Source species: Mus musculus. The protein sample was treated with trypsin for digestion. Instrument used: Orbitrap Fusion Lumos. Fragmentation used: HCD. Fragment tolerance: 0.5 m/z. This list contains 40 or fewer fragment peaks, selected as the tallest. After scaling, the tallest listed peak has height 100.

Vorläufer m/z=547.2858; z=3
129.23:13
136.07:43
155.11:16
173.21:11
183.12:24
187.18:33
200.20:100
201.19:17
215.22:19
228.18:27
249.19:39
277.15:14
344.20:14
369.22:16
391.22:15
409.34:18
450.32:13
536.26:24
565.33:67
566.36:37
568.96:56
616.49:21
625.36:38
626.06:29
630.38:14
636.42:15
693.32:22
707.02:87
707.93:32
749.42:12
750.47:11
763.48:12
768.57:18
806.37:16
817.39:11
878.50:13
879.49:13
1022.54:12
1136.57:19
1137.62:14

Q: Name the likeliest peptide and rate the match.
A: NLYINSELQDFRK
Estimated confidence: 99%

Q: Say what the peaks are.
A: [(450.32, "y3"), (565.33, "y4"), (693.32, "y5"), (806.37, "y6"), (1022.54, "y8"), (1136.57, "y9"), (568.96, "y9^2"), (625.36, "y10^2"), (707.02, "y11^2"), (763.48, "y12^2"), (228.18, "b2"), (391.22, "b3"), (616.49, "y10-H2O^2"), (344.20, "b6-H2O^2"), (817.39, "b7-NH3"), (200.20, "a2"), (136.07, "immonium Y"), (1137.62, "y9+i")]

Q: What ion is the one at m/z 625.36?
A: That's y10^2 at m/z 625.36, in other words the last 10 residues (INSELQDFRK), charge 2+.